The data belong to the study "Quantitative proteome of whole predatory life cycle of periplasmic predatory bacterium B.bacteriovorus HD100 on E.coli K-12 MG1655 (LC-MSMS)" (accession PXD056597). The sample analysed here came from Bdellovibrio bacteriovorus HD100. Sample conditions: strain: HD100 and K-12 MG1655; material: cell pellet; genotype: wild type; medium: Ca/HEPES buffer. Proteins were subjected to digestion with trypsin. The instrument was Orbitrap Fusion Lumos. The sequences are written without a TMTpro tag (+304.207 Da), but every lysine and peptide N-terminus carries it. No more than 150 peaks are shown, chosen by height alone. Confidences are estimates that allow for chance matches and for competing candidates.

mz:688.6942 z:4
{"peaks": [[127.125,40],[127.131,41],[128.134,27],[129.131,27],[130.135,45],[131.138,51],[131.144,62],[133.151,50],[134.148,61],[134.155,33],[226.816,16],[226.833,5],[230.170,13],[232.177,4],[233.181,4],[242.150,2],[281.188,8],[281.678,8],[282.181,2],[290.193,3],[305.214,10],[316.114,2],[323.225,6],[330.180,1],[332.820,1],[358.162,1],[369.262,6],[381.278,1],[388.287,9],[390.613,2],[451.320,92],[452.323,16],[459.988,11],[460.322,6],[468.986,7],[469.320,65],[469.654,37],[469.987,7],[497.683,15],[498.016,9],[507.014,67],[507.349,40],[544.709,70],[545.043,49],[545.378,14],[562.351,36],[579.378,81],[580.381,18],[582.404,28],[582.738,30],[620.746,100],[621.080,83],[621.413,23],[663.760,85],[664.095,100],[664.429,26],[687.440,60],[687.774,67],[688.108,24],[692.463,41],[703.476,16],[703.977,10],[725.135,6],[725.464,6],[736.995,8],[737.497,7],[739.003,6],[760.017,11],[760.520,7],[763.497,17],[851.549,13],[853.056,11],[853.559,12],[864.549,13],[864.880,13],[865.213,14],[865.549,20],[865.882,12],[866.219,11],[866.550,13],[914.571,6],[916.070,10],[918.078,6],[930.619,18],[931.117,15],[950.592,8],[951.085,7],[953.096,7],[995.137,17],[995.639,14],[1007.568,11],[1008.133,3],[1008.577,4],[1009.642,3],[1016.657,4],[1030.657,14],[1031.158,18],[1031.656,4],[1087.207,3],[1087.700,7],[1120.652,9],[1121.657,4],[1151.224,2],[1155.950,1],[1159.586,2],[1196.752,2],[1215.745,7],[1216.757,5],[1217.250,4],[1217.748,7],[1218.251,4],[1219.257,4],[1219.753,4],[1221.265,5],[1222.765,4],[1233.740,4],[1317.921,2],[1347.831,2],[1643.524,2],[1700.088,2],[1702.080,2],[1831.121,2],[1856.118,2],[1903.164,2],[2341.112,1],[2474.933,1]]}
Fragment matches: 127.125 reporter, 127.131 reporter, 128.134 reporter, 129.131 reporter, 130.135 reporter, 131.138 reporter, 131.144 reporter, 133.151 reporter, 134.148 reporter, 134.155 reporter, 242.150 internal LQ, 281.678 y2-17(2+), 282.181 y2-17(2+) M+1, 290.193 y2(2+), 305.214 whole tag, 316.114 internal DEA, 358.162 internal LDE, 369.262 b1(2+), 390.613 b2(3+), 451.320 y1, 452.323 y1 M+1, 469.320 b4(3+), 469.654 b4(3+) M+1, 469.987 b4(3+) M+2, 507.014 b5(3+), 507.349 b5(3+) M+1, 544.709 b6(3+), 545.043 b6(3+) M+1, 545.378 b6(3+) M+2, 562.351 y2-17, 579.378 y2, 580.381 y2 M+1, 582.404 b7(3+), 582.738 b7(3+) M+1, 620.746 b8(3+), 621.080 b8(3+) M+1, 621.413 b8(3+) M+2, 663.760 b9(3+), 664.095 b9(3+) M+1, 664.429 b9(3+) M+2, 692.463 y3, 703.476 b4(2+), 703.977 b4(2+) M+1, 725.135 b11(3+), 725.464 b11(3+) M+1, 760.017 b5(2+), 760.520 b5(2+) M+1, 763.497 y4, 930.619 b8(2+), 931.117 b8(2+) M+1, 995.137 b9(2+), 995.639 b9(2+) M+1, 1007.568 y6, 1008.133 y12(2+), 1008.577 y6 M+1, 1030.657 b10(2+), 1031.158 b10(2+) M+1, 1031.656 b10(2+) M+2, 1087.207 b11(2+), 1087.700 b11(2+) M+1, 1120.652 y7, 1121.657 y7 M+1, 1151.224 b12(2+), 1233.740 y8
Candidate: KKVHLLLDEALQK
Confidence: 99%
PTMs: only the fixed ones
Formula: C102[13C]28H223N23[15N]8O31
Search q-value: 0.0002
Measured neutral mass: 2750.748 Da
Order not fixed by the main ion series: V3-H4